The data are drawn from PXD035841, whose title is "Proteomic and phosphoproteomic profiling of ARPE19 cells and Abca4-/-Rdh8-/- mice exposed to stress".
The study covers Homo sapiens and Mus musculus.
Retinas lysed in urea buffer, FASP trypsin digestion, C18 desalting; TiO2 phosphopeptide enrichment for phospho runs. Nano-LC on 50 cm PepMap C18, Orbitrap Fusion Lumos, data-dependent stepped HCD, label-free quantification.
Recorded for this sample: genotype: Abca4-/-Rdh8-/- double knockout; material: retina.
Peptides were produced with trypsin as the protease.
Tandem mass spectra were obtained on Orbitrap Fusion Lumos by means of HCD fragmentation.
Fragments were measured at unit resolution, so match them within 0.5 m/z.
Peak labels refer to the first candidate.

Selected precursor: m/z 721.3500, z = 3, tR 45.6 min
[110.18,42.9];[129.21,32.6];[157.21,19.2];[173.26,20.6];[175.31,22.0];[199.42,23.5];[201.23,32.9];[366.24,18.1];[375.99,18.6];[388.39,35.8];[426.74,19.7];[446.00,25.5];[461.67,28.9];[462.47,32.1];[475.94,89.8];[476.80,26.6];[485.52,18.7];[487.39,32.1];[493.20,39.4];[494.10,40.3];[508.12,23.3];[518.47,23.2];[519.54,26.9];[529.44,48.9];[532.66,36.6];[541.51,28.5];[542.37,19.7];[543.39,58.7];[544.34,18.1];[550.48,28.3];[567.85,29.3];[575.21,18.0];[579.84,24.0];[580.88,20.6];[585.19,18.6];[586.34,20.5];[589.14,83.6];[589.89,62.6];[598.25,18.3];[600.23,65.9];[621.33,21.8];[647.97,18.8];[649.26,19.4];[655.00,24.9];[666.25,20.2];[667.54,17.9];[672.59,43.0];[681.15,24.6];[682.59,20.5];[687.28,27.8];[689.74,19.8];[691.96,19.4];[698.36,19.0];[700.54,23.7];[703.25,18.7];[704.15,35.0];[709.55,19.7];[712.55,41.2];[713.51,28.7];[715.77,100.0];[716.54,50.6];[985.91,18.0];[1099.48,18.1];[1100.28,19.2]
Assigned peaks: 175.31: y1 +R; 388.39: y3 +NV; 487.39: y4 +V; 600.23: y5 +L; 687.28: y6 +S; 493.20: y9++ +PSN; 1099.48: y10 +N; 550.48: y10++; 655.00: y17+++; 201.23: b2 +AE; 585.19: b5 +SHC[Carbamidomethyl]; 698.36: b6 +L; 475.94: b8++ +DH; 532.66: b9++ +I; 589.14: b10++ +N; 157.21: y1-H2O; 672.59: b12-H2O++; 173.26: a2; 715.77: precursor-H2O+++; 110.18: imm(H)
Hits: {"AESHC[Carbamidomethyl]LDHINPSNSLVNVR": "99%"}
Modifications: carbamidomethylation on C5; Precursor error: -2.4 ppm; Bonds covered: 11 of 18; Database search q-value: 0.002; Protein match: Zinc finger protein castor homolog 1 (Casz1, Q9CWL2); Position in protein: 1199-1217; Taxon: Mus musculus; Order taken from the database: A1-E2, S3-C5, D7-H8, P11-N13, N17-V18